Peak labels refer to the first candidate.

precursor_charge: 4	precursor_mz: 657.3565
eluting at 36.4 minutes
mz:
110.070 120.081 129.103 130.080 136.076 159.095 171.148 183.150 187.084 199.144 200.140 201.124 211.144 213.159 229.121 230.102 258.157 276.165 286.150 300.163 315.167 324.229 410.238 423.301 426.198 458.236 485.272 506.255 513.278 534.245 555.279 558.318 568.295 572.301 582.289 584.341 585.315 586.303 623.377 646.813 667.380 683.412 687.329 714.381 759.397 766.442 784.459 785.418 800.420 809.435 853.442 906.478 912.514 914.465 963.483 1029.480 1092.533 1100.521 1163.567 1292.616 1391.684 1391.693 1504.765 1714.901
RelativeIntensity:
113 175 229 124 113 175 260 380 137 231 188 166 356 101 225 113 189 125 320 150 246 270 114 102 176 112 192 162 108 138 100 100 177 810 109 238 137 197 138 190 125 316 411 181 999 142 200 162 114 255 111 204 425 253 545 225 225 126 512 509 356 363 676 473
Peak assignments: 120.081 is imm. F, 171.148 is a2, 183.150 is PL-CO internal, 199.144 is b2, 200.140 is AK internal, 201.124 is VT internal, 211.144 is PL internal, 213.159 is LV internal, 258.157 is y2-H2O, 276.165 is y2, 315.167 is AKD internal, 324.229 is PLL internal, 534.245 is y4, 572.301 is y15(3+), 582.289 is y10(2+), 584.341 is b6, 623.377 is PLLVEA internal, 646.813 is y11(2+), 683.412 is b7, 687.329 is y12-H2O(2+), 759.397 is y6, 766.442 is b8-H2O, 784.459 is b8, 800.420 is y14-H2O(2+), 809.435 is y14(2+), 906.478 is y7, 912.514 is b9, 963.483 is y8, 1092.533 is y9, 1163.567 is y10, 1292.616 is y11, 1391.684 is y12, 1504.765 is y13, 1714.901 is y15
Suggested sequence: VVAKDAVTQPLLVEAEGFPKEETR
Estimated confidence: near certain, 99%
Next best: none close
PTMs: none
Theoretical neutral mass: 2625.4014 Da
Explained intensity: 68%
Bond coverage: 16 of 23
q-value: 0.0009
From protein: TEP1-F (Q8IT76)
Measured neutral mass: 2625.397 Da

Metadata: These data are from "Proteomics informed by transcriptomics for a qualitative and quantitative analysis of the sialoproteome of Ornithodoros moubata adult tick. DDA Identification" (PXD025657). Species: Ornithodoros moubata. Saliva of adult Ornithodoros moubata ticks was analysed separately for females and males to characterise the salivary proteome. Three biological replicate saliva pools per sex were run by label-free DDA LC-MS/MS. Sample conditions: material: saliva; time: adult. Proteolysis: trypsin. Recorded on TripleTOF 6600.